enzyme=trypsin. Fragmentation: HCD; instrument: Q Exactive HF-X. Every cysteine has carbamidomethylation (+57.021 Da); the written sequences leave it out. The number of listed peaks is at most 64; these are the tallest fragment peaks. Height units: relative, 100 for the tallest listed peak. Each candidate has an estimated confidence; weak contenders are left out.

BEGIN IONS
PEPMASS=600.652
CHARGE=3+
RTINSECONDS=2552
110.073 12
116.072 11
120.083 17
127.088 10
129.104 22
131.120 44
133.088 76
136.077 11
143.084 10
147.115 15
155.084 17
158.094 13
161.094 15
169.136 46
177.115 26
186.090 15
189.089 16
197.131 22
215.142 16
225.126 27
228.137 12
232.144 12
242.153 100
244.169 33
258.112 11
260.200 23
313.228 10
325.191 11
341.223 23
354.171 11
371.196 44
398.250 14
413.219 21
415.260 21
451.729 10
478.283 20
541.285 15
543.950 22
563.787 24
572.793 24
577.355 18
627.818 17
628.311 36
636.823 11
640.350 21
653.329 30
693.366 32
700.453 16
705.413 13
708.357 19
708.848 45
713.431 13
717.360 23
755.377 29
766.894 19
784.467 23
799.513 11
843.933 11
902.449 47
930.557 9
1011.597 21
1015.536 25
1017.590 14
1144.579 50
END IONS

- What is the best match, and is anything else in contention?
  * LGPVQYEGNHQVFVGR 99%

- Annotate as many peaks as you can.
  immonium H (110.073); immonium F (120.083); immonium Y (136.077); y1-NH3+ (158.094); y2+ (232.144); internal-PVQ (325.191); y4+ (478.283); y14+++ (543.950); y5+ (577.355); b6-H2O+ (640.350); y11++ (653.329); y6+ (705.413); y12-H2O++ (708.357); y12-NH3++ (708.848); y12++ (717.360); y13++ (766.894); y15++ (843.933)